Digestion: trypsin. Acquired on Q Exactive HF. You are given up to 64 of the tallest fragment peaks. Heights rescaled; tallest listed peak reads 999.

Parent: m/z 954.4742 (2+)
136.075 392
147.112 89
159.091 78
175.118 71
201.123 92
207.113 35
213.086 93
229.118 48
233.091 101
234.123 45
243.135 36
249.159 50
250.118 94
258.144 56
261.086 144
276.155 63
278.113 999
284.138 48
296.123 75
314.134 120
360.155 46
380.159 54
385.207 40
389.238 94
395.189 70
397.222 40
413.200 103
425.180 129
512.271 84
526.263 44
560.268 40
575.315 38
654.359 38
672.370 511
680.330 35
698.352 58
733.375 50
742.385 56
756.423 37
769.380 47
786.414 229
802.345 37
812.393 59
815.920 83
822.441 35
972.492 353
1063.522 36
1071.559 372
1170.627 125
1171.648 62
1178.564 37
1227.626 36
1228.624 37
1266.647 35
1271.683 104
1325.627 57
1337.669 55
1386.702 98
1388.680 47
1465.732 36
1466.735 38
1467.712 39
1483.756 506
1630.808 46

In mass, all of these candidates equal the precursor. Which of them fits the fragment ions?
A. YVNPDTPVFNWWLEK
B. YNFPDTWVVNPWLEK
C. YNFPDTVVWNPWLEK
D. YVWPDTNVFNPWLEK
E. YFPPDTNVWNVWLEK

YNFPDTVVWNPWLEK, labeled C. The matched b and y ions number 4 for A, 15 for B, 17 for C, 6 for D and 4 for E.

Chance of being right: 99%
Marked peaks: 136.08 -> immonium Y, 147.11 -> y1, 159.09 -> immonium W, 201.12 -> int. TV, 213.09 -> int. PD, 243.14 -> int. LE, 250.12 -> a2, 258.14 -> y2-H2O, 261.09 -> b2-NH3, 276.16 -> y2, 278.11 -> b2, 284.14 -> int. PW, 296.12 -> int. PDT-H2O, 314.13 -> int. PDT, 360.16 -> int. FPD, 389.24 -> y3, 397.22 -> int. PWL, 413.20 -> int. PDTV, 425.18 -> b3, 512.27 -> int. PDTVV, 526.26 -> int. PWLE, 575.32 -> y4, 654.36 -> y5-H2O, 672.37 -> y5, 698.35 -> int. PDTVVW, 733.38 -> y12-H2O++, 742.39 -> y12++, 769.38 -> y6-NH3, 786.41 -> y6, 815.92 -> y13++, 972.49 -> y7, 1071.56 -> y8, 1170.63 -> y9, 1271.68 -> y10, 1386.70 -> y11, 1465.73 -> y12-H2O, 1466.74 -> y12-NH3, 1483.76 -> y12, 1630.81 -> y13